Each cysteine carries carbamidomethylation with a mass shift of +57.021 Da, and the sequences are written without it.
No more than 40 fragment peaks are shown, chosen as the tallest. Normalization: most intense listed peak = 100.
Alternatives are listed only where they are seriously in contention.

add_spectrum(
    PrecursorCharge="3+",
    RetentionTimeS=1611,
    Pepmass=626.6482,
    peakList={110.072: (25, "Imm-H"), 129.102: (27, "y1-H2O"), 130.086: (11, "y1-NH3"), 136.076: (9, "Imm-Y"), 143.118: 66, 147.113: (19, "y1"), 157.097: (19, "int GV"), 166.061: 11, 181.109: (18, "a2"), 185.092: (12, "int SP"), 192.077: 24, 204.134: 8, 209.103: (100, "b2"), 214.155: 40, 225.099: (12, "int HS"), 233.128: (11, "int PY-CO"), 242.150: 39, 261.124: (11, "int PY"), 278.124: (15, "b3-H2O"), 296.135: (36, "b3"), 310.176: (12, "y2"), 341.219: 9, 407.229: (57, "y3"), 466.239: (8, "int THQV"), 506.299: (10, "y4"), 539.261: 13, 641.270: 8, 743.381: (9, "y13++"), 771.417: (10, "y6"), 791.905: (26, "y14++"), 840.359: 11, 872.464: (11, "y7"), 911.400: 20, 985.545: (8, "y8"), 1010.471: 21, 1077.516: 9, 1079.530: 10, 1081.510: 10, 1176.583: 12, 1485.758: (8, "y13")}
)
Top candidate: AHSPPCSGVLTHQVPYK (very high)
Modified residues: only the fixed ones
Elemental formula: C83H128N24O24S
Calculated monoisotopic mass: 1876.9254 Da
Error: -1.4 ppm
Share of listed intensity explained: 61%
Bond coverage: 10 of 16
Taxon: Equus caballus
Precursor neutral mass: 1876.923 Da

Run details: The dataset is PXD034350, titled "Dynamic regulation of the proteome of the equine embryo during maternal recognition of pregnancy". The biological source of the sample is Equus caballus. The protease here was trypsin. Instrument: Q Exactive HF (fragmentation by HCD).